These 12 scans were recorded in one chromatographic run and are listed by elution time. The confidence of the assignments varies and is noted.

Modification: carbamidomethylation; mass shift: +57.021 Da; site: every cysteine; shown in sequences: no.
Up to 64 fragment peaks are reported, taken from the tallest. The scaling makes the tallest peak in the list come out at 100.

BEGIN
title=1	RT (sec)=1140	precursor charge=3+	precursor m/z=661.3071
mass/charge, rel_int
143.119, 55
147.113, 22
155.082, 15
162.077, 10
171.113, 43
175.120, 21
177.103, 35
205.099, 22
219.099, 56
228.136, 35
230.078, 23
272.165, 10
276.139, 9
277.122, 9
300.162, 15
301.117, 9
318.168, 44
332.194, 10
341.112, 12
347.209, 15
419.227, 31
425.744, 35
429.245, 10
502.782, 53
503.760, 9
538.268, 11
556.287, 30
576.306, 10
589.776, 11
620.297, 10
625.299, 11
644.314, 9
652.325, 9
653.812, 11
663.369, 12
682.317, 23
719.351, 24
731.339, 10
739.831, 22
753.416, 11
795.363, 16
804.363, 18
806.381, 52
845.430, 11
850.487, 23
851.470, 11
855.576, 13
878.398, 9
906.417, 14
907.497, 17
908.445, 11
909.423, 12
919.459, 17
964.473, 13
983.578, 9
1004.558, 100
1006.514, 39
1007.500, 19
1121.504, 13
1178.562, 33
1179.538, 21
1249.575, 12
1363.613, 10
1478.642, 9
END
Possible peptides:
1. ERM[+15.9949]SQVMREWEEAER [0.80]
2. ERMSQVM[+15.9949]REWEEAER [0.10]
Fragment ions (first sequence): 175.120 y(1); 878.398 b(7); 1478.642 b(11); 739.831 b(11)²⁺; 804.363 b(12)²⁺; 795.363 b(12)-H2O²⁺

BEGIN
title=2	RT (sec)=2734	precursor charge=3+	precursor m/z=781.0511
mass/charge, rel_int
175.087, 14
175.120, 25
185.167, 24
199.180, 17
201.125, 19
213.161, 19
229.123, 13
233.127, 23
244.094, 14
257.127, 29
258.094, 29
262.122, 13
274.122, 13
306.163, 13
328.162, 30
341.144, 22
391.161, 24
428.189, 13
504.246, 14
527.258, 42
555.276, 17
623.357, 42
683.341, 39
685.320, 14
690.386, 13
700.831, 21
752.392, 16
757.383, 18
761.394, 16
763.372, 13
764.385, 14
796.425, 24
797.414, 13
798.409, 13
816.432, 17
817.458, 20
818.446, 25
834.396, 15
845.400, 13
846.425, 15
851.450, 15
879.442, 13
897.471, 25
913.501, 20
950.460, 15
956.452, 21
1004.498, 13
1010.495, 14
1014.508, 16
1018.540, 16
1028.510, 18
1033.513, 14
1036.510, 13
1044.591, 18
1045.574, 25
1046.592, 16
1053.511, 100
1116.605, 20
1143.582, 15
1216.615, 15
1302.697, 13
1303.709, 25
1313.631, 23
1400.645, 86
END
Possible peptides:
1. IVTVGSPAGDMPYPCLGAYGTSK [0.90]
PTMs: only the fixed ones | Elemental formula: C103H161N25O33S2 | Bonds covered: 8 of 22
Fragment ions: 555.276 y(5); 683.341 y(7); 796.425 y(8); 956.452 y(9); 1053.511 y(10); 527.258 y(10)²⁺; 1313.631 y(12); 213.161 b(2); 897.471 b(10); 1028.510 b(11); 1010.495 b(11)-H2O; 185.167 a(2); 244.094 int. AGD; 341.144 int. PAGD

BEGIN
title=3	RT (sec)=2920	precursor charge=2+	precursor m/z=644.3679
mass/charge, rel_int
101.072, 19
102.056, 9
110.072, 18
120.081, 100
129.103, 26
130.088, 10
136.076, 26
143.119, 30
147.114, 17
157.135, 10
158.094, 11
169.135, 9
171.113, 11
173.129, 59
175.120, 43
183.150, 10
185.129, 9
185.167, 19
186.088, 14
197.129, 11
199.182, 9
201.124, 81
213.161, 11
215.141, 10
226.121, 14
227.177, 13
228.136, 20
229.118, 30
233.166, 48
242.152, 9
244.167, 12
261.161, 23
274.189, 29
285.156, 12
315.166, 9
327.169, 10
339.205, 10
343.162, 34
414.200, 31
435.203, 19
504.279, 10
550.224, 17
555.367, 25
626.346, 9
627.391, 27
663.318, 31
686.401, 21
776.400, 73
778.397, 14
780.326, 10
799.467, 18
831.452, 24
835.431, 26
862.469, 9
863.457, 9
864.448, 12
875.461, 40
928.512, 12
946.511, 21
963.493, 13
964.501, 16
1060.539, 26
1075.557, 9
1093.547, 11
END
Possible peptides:
1. LVM[+15.9949]ELMPIGLR [0.85]
PTMs: oxidation on M3 | Elemental formula: C57H102N14O15S2 | Bonds covered: 5 of 10
Fragment ions: 175.120 y(1); 555.367 y(5); 686.401 y(6); 928.512 y(8); 1075.557 y(9); 213.161 b(2); 158.094 y(1)-NH3; 185.167 a(2); 102.056 immonium E
Probable second peptide in the scan: DINAVLIDMER (2+), giving 229.118 b(2); 343.162 b(3); 414.200 b(4); 435.203 y(3); 663.318 y(5); 776.400 y(6); 946.511 y(8)

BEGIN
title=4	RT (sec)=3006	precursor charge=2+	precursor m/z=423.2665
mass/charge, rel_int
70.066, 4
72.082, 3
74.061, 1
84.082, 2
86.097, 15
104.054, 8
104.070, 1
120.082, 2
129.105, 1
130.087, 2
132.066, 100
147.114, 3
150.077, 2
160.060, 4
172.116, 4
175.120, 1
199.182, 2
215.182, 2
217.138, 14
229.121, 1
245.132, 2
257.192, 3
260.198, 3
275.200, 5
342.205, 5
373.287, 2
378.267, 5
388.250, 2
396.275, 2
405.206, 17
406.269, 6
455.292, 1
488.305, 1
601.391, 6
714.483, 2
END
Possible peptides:
1. MILDLLK [0.95]
PTMs: none | Elemental formula: C39H72N8O10S | Bonds covered: 6 of 6
Fragment ions: 147.114 y(1); 260.198 y(2); 373.287 y(3); 488.305 y(4); 601.391 y(5); 714.483 y(6); 245.132 b(2); 129.105 y(1)-H2O; 130.087 y(1)-NH3; 217.138 a(2); 342.205 int. ILD; 455.292 int. ILDL; 84.082 immonium K-NH3; 86.097 immonium L/I; 104.054 immonium M

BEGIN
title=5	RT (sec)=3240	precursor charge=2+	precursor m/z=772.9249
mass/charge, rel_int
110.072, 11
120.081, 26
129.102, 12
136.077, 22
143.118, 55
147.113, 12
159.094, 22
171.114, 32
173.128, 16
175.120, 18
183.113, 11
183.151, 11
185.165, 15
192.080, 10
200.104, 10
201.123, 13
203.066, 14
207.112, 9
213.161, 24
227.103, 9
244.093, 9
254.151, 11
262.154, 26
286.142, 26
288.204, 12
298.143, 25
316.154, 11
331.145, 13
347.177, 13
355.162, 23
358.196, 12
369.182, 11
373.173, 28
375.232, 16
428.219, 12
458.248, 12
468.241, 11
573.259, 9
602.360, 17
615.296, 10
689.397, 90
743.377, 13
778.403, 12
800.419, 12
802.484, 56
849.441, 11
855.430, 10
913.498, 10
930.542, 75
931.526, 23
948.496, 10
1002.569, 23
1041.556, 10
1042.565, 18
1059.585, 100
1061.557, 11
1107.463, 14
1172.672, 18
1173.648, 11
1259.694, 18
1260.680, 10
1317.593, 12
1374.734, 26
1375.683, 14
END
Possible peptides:
1. AVDSLEQISNLISR [0.99]
PTMs: none | Elemental formula: C65H113N19O24 | Bonds covered: 11 of 13
Fragment ions: 175.120 y(1); 262.154 y(2); 375.232 y(3); 602.360 y(5); 689.397 y(6); 802.484 y(7); 930.542 y(8); 1059.585 y(9); 1172.672 y(10); 1259.694 y(11); 1374.734 y(12); 171.114 b(2); 286.142 b(3); 373.173 b(4); 615.296 b(6); 1042.565 y(9)-NH3; 355.162 b(4)-H2O; 468.241 b(5)-H2O; 143.118 a(2); 173.128 int. SL-CO; 183.113 int. SL-H2O; 201.123 int. SL; 203.066 int. DS; 298.143 int. DSL-H2O; 316.154 int. DSL

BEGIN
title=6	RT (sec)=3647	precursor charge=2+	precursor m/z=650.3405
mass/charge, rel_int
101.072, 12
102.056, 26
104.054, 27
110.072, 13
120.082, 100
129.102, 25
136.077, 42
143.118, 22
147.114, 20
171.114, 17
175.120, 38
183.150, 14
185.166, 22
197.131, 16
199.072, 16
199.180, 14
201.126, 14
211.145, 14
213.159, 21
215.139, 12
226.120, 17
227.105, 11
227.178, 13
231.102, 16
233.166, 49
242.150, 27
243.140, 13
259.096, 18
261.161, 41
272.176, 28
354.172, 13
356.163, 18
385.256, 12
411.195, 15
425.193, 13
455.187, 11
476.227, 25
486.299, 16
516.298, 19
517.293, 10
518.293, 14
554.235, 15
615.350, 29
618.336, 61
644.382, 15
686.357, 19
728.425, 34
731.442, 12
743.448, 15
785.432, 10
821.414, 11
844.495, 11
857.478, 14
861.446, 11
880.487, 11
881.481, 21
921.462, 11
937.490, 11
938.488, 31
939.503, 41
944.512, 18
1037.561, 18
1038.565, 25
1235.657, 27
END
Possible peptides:
1. [-17.0265]-QLMSELETLPR [0.99]
PTMs: cyclisation to pyroglutamate on the N-terminus | Elemental formula: C56H94N14O19S | Bonds covered: 8 of 10
Fragment ions: 175.120 y(1); 272.176 y(2); 385.256 y(3); 486.299 y(4); 615.350 y(5); 728.425 y(6); 857.478 y(7); 944.512 y(8); 356.163 b(3); 425.193 b(4)-H2O; 554.235 b(5)-H2O; 197.131 a(2); 101.072 immonium Q; 102.056 immonium E; 104.054 immonium M

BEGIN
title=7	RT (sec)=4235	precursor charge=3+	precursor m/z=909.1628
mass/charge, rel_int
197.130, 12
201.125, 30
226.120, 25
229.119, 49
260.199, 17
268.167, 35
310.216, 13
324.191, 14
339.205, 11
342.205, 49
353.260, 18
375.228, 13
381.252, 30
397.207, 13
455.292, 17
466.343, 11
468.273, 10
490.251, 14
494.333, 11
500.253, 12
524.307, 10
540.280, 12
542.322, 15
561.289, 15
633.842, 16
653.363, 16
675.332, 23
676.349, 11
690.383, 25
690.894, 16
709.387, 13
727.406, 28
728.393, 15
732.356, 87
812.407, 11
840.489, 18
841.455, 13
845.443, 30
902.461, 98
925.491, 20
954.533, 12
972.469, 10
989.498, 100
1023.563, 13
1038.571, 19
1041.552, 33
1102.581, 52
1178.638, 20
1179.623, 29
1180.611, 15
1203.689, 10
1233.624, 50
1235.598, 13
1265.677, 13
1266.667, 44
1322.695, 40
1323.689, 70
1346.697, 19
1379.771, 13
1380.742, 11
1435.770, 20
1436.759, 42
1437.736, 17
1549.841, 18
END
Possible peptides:
1. EVILSGGAINSPQLLMLSGIGNADDLK [0.99]
PTMs: none | Elemental formula: C118H201N31O40S | Bonds covered: 21 of 26
Fragment ions: 260.199 y(2); 375.228 y(3); 490.251 y(4); 561.289 y(5); 675.332 y(6); 732.356 y(7); 845.443 y(8); 902.461 y(9); 989.498 y(10); 1102.581 y(11); 1233.624 y(12); 1346.697 y(13); 229.119 b(2); 342.205 b(3); 455.292 b(4); 542.322 b(5); 727.406 b(8); 840.489 b(9); 954.533 b(10); 1041.552 b(11); 1266.667 b(13); 1379.771 b(14); 972.469 y(10)-NH3; 324.191 b(3)-H2O; 524.307 b(5)-H2O; 709.387 b(8)-H2O; 1023.563 b(11)-H2O; 201.125 a(2); 226.120 int. PQ; 339.205 int. PQL

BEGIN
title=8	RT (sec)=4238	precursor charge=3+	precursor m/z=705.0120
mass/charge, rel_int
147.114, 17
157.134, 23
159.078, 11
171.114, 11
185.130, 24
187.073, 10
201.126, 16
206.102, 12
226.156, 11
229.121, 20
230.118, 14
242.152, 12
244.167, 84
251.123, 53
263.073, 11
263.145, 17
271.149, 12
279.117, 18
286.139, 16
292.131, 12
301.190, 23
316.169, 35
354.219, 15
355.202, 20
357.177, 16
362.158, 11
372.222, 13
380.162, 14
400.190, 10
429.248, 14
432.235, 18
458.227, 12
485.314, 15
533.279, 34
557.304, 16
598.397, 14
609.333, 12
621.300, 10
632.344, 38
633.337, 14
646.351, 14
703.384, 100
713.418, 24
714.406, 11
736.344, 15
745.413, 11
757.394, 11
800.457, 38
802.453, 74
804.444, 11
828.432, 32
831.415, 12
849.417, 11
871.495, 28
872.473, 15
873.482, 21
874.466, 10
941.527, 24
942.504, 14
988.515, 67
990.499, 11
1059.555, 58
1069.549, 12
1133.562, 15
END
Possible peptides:
1. MFTAGIDLMDM[+15.9949]ASDILQPK [0.95]
PTMs: oxidation on M11 | Elemental formula: C91H149N21O30S3 | Bonds covered: 14 of 18
Fragment ions: 147.114 y(1); 244.167 y(2); 372.222 y(3); 485.314 y(4); 598.397 y(5); 713.418 y(6); 800.457 y(7); 871.495 y(8); 1133.562 y(10); 279.117 b(2); 380.162 b(3); 621.300 b(6); 736.344 b(7); 849.417 b(8); 226.156 y(2)-H2O; 354.219 y(3)-H2O; 355.202 y(3)-NH3; 362.158 b(3)-H2O; 831.415 b(8)-H2O; 251.123 a(2); 242.152 int. AGI; 286.139 int. GID; 357.177 int. AGID

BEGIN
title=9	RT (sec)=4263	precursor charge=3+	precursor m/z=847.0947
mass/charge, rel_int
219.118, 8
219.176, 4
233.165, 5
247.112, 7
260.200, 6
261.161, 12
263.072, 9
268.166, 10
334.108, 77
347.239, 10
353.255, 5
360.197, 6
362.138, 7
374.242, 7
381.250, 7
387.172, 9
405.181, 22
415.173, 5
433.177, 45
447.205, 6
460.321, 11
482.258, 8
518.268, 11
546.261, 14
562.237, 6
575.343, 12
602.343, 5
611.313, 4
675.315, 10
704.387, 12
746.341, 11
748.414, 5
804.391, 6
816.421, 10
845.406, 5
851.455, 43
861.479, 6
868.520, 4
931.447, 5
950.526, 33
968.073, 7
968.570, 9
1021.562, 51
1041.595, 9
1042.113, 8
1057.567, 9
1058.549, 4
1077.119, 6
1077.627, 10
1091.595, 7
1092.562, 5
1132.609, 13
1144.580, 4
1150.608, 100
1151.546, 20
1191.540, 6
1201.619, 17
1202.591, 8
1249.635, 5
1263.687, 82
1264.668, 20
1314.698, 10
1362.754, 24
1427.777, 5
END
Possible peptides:
1. LFAQLAGDDMEVSATELM[+15.9949]NILNK [0.90]
PTMs: oxidation on M18 | Elemental formula: C109H179N27O38S2 | Bonds covered: 9 of 22
Fragment ions: 374.242 y(3); 748.414 y(6); 861.479 y(7); 1091.595 y(9); 1249.635 y(11); 261.161 b(2); 816.421 b(8); 931.447 b(9); 1191.540 b(11); 1144.580 y(10)-H2O; 233.165 a(2)

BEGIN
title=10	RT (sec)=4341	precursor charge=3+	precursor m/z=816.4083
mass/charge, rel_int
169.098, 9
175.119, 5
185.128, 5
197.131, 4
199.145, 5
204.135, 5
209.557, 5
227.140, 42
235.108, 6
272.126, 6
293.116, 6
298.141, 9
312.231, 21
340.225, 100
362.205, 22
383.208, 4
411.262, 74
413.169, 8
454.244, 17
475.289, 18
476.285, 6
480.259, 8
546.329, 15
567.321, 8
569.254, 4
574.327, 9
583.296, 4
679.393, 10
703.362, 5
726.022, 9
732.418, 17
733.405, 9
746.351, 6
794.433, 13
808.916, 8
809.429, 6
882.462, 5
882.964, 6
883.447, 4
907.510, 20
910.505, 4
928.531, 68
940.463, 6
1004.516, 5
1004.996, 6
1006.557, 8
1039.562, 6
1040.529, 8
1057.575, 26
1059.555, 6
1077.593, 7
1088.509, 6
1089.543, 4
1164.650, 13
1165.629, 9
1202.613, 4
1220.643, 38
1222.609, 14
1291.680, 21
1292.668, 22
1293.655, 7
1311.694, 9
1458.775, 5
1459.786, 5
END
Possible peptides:
1. VGDPAEDFGTFFSAVIDAKSFAR [0.90]
PTMs: none | Elemental formula: C112H163N27O35 | Bonds covered: 13 of 22
Fragment ions: 175.119 y(1); 480.259 y(4); 679.393 y(6); 907.510 y(8); 454.244 y(8)²⁺; 1006.557 y(9); 1077.593 y(10); 1164.650 y(11); 1311.694 y(12); 1458.775 y(13); 808.916 y(15)²⁺; 882.462 y(16)²⁺; 272.126 b(3); 569.254 b(6); 882.964 y(16)²⁺ 13C; 1459.786 y(13) 13C

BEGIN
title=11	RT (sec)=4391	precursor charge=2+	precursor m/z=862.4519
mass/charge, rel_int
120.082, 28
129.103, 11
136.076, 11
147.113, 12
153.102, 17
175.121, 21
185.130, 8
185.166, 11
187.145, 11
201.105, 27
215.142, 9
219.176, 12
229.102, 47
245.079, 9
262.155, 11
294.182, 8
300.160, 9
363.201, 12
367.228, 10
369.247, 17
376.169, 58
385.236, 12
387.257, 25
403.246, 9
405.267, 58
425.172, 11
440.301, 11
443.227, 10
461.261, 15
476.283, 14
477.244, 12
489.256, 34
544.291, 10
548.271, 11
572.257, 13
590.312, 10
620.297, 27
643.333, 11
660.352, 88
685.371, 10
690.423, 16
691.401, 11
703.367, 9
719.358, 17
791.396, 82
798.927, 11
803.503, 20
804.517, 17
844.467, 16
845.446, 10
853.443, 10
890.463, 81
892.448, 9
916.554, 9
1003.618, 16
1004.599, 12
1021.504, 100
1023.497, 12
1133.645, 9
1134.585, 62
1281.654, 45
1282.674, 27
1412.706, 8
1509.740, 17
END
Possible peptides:
1. LTPMFLMVMPGMISR [0.99]
PTMs: none | Elemental formula: C77H130N18O18S4 | Bonds covered: 10 of 14
Fragment ions: 175.121 y(1); 262.155 y(2); 660.352 y(6); 791.396 y(7); 890.463 y(8); 1021.504 y(9); 1134.585 y(10); 1281.654 y(11); 1412.706 y(12); 1509.740 y(13); 215.142 b(2); 443.227 b(4); 489.256 y(4)-NH3; 643.333 y(6)-NH3; 294.182 b(3)-H2O; 685.371 b(6)-H2O; 187.145 a(2); 853.443 p-H2O²⁺; 201.105 int. PM-CO; 229.102 int. PM; 376.169 int. PMF; 620.297 int. PMFLM; 120.082 immonium F

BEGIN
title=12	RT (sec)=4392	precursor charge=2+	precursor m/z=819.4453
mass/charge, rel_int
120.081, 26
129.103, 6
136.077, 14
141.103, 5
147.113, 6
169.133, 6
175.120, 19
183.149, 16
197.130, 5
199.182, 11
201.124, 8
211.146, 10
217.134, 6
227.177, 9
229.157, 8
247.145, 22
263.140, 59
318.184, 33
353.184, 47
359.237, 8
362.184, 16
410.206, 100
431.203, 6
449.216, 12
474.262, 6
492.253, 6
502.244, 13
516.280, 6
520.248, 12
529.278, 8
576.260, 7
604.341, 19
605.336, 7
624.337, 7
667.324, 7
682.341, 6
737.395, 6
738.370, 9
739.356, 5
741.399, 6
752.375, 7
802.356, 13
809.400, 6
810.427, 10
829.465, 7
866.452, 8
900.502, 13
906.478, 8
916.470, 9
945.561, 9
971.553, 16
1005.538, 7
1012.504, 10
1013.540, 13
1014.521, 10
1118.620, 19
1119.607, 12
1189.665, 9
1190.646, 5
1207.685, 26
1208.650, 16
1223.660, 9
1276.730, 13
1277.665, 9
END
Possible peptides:
1. [-17.0265]-QLHSAFAALLEDALR [0.99]
PTMs: cyclisation to pyroglutamate on the N-terminus | Elemental formula: C74H116N20O22 | Bonds covered: 9 of 14
Fragment ions: 175.120 y(1); 359.237 y(3); 474.262 y(4); 829.465 y(7); 900.502 y(8); 971.553 y(9); 1118.620 y(10); 1189.665 y(11); 362.184 b(3); 449.216 b(4); 520.248 b(5); 667.324 b(6); 738.370 b(7); 809.400 b(8); 431.203 b(4)-H2O; 502.244 b(5)-H2O; 197.130 a(2); 810.427 p-H2O²⁺; 120.081 immonium F

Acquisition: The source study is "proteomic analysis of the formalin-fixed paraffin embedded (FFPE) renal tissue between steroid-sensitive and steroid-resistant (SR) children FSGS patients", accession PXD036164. Biological source: Homo sapiens. Experimental condition: material: kidney biopsy, formalin-fixed paraffin-embedded; clinical group: focal segmental glomerulosclerosis (children). Digestion of the proteins employed trypsin. Run on Q Exactive HF, fragmented with HCD.